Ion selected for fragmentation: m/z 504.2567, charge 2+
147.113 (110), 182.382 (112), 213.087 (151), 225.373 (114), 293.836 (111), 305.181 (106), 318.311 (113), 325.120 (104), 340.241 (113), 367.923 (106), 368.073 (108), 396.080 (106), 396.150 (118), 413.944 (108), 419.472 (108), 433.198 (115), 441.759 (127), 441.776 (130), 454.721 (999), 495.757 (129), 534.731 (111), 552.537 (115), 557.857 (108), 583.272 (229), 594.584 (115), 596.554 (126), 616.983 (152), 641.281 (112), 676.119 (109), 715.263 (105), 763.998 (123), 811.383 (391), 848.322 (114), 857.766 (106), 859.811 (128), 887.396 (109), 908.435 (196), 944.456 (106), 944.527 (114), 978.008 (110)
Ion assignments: [(147.11, "y1 +K"), (305.18, "y3 +SA"), (583.27, "y5 +YD"), (811.38, "y7 +DI"), (908.44, "y8 +P"), (454.72, "y8^2+")]
Peptide matches:
* VPDIYDSAK, probability 99%
Modifications: none; Monoisotopic mass: 1006.4971 Da; Mass error: +1.7 ppm; Explained intensity: 34%; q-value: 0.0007; Protein match: Inositol hexakisphosphate and diphosphoinositol-pentakisphosphate kinase (CHLRE_03g185500v5, A0A2K3DY21); Residues: 1073-1081; Organism: Chlamydomonas reinhardtii; Measured neutral mass: 1006.499 Da; Order not shown by the fragments: D3-I4, Y5-D6, S7-A8

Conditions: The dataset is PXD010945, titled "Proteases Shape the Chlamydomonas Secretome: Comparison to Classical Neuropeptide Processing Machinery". The origin of the sample is Chlamydomonas reinhardtii. Recorded for this sample: material: soluble secretome of mating gametes; extract: SDS-PAGE gel slice, tryptic digest. Enzymatic digestion was performed using trypsin. Run on Orbitrap Fusion.